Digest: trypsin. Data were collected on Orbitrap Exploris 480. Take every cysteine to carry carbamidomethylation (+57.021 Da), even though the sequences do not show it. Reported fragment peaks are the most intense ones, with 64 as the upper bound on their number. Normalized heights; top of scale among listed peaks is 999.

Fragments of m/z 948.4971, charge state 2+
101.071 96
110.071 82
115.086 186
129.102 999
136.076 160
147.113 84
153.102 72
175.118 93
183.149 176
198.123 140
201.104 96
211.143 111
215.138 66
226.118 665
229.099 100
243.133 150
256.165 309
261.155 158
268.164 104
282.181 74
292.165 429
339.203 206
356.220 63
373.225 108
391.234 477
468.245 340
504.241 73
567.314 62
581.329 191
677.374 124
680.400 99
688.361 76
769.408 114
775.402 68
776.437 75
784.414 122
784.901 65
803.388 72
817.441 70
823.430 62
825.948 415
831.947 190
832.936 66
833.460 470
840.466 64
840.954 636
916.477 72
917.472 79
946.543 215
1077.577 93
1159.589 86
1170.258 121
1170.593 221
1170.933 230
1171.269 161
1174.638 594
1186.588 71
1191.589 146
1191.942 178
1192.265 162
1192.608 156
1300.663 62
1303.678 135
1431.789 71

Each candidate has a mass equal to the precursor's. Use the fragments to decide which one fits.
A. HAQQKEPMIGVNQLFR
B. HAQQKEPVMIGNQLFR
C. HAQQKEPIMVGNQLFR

A: HAQQKEPMIGVNQLFR. Ion matches (b and y): 9 for A, 6 for B and 7 for C.

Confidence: 0.99
Assignments: 101.07 -> Imm-Q, 110.07 -> Imm-H, 175.12 -> y_1, 677.37 -> y_5, 776.44 -> y_6, 833.46 -> y_7, 946.54 -> y_8, 1077.58 -> y_9, 1174.64 -> y_10, 1303.68 -> y_11, 1431.79 -> y_12